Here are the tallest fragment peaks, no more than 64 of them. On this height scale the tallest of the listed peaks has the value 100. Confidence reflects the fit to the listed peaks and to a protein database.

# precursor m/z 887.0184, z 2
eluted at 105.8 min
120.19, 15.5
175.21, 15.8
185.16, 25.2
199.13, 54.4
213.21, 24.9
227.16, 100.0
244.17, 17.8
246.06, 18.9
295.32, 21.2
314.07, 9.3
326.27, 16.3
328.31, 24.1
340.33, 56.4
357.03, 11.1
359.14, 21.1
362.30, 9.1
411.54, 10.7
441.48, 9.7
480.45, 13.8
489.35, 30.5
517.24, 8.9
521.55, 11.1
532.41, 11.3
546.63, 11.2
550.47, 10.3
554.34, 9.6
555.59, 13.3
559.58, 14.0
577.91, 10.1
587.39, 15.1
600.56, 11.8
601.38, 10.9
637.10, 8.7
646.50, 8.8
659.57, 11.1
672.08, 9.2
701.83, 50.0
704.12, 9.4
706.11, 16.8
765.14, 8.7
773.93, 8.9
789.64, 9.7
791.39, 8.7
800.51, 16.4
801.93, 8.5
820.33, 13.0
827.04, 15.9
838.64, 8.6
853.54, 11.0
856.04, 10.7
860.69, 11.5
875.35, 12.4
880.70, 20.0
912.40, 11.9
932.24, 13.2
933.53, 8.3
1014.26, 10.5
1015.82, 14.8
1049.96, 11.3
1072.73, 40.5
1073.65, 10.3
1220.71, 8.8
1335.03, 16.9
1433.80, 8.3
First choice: ILIVDFGSQVTQLIAR
Confidence: 99%
Modified residues: none | Mass error: +1.5 ppm | Bonds covered: 11 of 15 | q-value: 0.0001 | Precursor neutral mass: 1772.022 Da
Ions assigned: 175.21 y1 | 246.06 y2 | 359.14 y3 | 600.56 y5 | 800.51 y7 | 1015.82 y9 | 1072.73 y10 | 1335.03 y12 | 1433.80 y13 | 227.16 b2 | 340.33 b3 | 554.34 b5 | 199.13 a2 | 411.54 a4 | 701.83 y6 or b6 | 120.19 imm(F) | 1073.65 y10 iso1

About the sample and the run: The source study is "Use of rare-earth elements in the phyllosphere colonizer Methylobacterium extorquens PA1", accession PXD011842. The specimen is from Methylorubrum extorquens PA1. Sample details: strain: PA1; material: bacterial cells. The sample was digested using trypsin. Instrument: Orbitrap Fusion; fragmentation: HCD. Fragments were measured at unit resolution, so match them within 0.5 m/z.